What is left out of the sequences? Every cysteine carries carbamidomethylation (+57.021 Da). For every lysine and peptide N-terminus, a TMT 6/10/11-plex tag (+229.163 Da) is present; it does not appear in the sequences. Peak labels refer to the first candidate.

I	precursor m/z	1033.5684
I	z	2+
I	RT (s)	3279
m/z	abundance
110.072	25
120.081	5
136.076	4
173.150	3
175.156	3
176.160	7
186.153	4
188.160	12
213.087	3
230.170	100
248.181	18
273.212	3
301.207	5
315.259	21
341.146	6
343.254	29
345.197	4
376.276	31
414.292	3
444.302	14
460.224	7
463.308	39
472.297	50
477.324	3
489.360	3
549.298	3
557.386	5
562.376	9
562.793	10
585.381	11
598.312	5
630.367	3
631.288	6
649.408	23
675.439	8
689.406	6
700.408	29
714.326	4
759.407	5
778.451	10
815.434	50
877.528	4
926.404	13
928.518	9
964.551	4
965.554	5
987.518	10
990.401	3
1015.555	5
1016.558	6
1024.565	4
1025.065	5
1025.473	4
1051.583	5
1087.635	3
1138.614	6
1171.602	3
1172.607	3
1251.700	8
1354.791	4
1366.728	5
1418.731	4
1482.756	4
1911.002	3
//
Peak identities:
230.17,intact tag
472.30,b2+
815.43,b5+
463.31,y2+
376.28,y1+
700.41,b4+
343.25,b1+
649.41,y4+
315.26,a1+
444.30,a2+
585.38,b3+
778.45,y5+
928.52,b6+
562.38,y3+
1251.70,y10+
1138.61,y9+
1016.56,b7+ iso1
557.39,a3+
1051.58,y8+
1025.07,precursor-H2O++ iso1
1366.73,y11+
1015.56,b7+
965.55,y7+ iso1
964.55,y7+
877.53,y6+
1024.57,precursor-H2O++
1172.61,b9-H2O+ iso1
1171.60,b9-H2O+
Peptide matches:
1. LEIDDLSSSVESVSK (near certain)
Monoisotopic mass: 2065.1196 Da; Error: +1.3 ppm; Intensity explained: 69%; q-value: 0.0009; Protein: Myosin-3 (Myh3, P13541); Protein positions: 1227-1241; Species: Mus musculus

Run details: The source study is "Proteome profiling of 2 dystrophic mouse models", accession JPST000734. Biological source: Mus musculus. The sample: strain: C57BL/6 background; material: tibialis anterior muscle; health: mixed: healthy and Duchenne muscular dystrophy models; multiplexed genotypes: wild type, mdx, mdx52 (3 mice each); fraction: IEF fraction 08. Digestion was done with trypsin. Instrument used: Q Exactive. Fragmentation used: HCD.